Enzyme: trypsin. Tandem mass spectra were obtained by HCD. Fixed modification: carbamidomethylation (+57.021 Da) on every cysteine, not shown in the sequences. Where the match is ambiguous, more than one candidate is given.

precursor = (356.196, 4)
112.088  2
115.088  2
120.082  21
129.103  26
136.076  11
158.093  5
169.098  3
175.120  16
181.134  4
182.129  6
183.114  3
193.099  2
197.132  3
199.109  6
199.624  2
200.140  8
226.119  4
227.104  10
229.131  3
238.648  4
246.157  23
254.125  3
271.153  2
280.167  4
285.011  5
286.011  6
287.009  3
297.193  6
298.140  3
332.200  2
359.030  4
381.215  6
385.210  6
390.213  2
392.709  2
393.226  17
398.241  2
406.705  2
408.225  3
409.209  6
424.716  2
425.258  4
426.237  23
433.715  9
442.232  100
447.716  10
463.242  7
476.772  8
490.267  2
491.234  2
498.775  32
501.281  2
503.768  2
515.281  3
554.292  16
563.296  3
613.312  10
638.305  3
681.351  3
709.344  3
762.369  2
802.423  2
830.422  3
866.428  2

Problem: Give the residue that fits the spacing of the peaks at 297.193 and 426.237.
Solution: Taking the difference yields 129.044, in agreement with glutamate (E), residue mass 129.043.

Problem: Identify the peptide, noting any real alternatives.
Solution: KAPEINRGYFAR
Probability correct: 0.99
Alternatives: none

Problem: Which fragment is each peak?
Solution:
442.232  y7 2+
498.775  y8 2+
246.157  y2
426.237  b4
120.082  immonium F
393.226  y3
554.292  y9-H2O 2+
175.120  y1
136.076  immonium Y
227.104  int(PE)
613.312  y5
433.715  y7-NH3 2+
200.140  b2
409.209  b4-NH3
385.210  y6 2+
297.193  b3
182.129  b2-H2O
199.109  int(PE-CO)
158.093  y1-NH3
280.167  b3-NH3
408.225  b4-H2O
229.131  y2-NH3
298.140  int(APE)
563.296  y9 2+
183.114  b2-NH3
515.281  b9 2+
169.098  int(AP)
398.241  a4
271.153  int(NR)
112.088  immonium R-NH3
866.428  y7-NH3

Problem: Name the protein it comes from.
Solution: Leucine carboxyl methyltransferase 1 (LCMT1, Q9UIC8), residues 62 to 73.

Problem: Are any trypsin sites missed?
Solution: 2 (after K1 and R7).